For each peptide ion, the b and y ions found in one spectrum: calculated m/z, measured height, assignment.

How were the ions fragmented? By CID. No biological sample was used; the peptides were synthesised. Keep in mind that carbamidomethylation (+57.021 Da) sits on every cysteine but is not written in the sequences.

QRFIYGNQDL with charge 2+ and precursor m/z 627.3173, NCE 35
BEGIN PEAKS
247.129[10%] "y2"
285.167[12%] "b2"
354.695[1%] "b5(2+)"
375.187[10%] "y3"
383.206[1%] "b6(2+)"
432.235[5%] "b3"
440.227[5%] "b7(2+)"
489.230[7%] "y4"
504.257[26%] "b8(2+)"
545.319[100%] "b4"
546.252[51%] "y5"
561.770[74%] "b9(2+)"
708.383[67%] "b5"
709.315[94%] "y6"
765.404[11%] "b6"
822.399[5%] "y7"
879.447[18%] "b7"
969.468[17%] "y8"
1007.506[15%] "b8"
1122.533[2%] "b9"
1125.569[1%] "y9"
END PEAKS

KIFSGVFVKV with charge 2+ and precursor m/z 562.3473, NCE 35
BEGIN PEAKS
242.186[7%] "b2"
246.181[22%] "y2"
267.158[1%] "b5(2+)"
296.197[1%] "y5(2+)"
345.250[5%] "y3"
368.224[1%] "y7(2+)"
389.255[5%] "b3"
390.226[1%] "b7(2+)"
439.760[1%] "b8(2+)"
476.287[3%] "b4"
492.318[11%] "y4"
498.300[1%] "y9(2+)"
503.808[25%] "b9(2+)"
533.308[2%] "b5"
591.386[2%] "y5"
632.377[18%] "b6"
648.408[9%] "y6"
735.440[17%] "y7"
779.445[21%] "b7"
878.513[100%] "b8"
882.508[76%] "y8"
995.592[46%] "y9"
1006.608[8%] "b9"
END PEAKS

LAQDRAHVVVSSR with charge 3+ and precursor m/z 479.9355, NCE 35
BEGIN PEAKS
175.095[3%] "y3(2+)"
175.119[3%] "y1"
185.128[6%] "b2"
224.629[1%] "y4(2+)"
262.151[2%] "y2"
274.164[1%] "y5(2+)"
292.661[1%] "b5(2+)"
313.187[2%] "b3"
323.698[2%] "y6(2+)"
328.180[1%] "b6(2+)"
349.183[14%] "y3"
392.227[5%] "y7(2+)"
396.709[68%] "b7(2+)"
428.214[10%] "b4"
446.243[75%] "b8(2+)"
448.251[63%] "y4"
495.778[29%] "b9(2+)"
505.796[17%] "y9(2+)"
545.312[10%] "b10(2+)"
547.320[100%] "y5"
563.310[16%] "y10(2+)"
584.315[3%] "b5"
588.828[4%] "b11(2+)"
627.339[78%] "y11(2+)"
632.344[3%] "b12(2+)"
646.388[35%] "y6"
655.352[8%] "b6"
662.858[39%] "y12(2+)"
783.447[1%] "y7"
792.411[22%] "b7"
854.484[1%] "y8"
891.480[2%] "b8"
990.548[1%] "b9"
END PEAKS

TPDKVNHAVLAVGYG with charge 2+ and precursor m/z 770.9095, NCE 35
BEGIN PEAKS
239.103[1%] "y2"
296.124[3%] "y3"
314.135[1%] "b3"
395.193[6%] "y4"
432.222[3%] "b8(2+)"
442.230[2%] "b4"
466.230[6%] "y5"
481.756[4%] "b9(2+)"
538.298[6%] "b10(2+)"
541.298[2%] "b5"
550.298[2%] "y11(2+)"
573.817[31%] "b11(2+)"
579.314[12%] "y6"
614.346[10%] "y12(2+)"
623.351[85%] "b12(2+)"
651.862[35%] "b13(2+)"
655.341[6%] "b6"
678.382[12%] "y7"
720.386[3%] "y14(2+)"
733.394[100%] "b14(2+)"
749.419[10%] "y8"
792.400[3%] "b7"
863.437[4%] "b8"
886.478[3%] "y9"
962.505[17%] "b9"
1000.521[2%] "y10"
1075.589[13%] "b10"
1099.589[1%] "y11"
1146.627[13%] "b11"
1227.684[1%] "y12"
1245.695[3%] "b12"
1302.716[2%] "b13"
1342.711[1%] "y13"
END PEAKS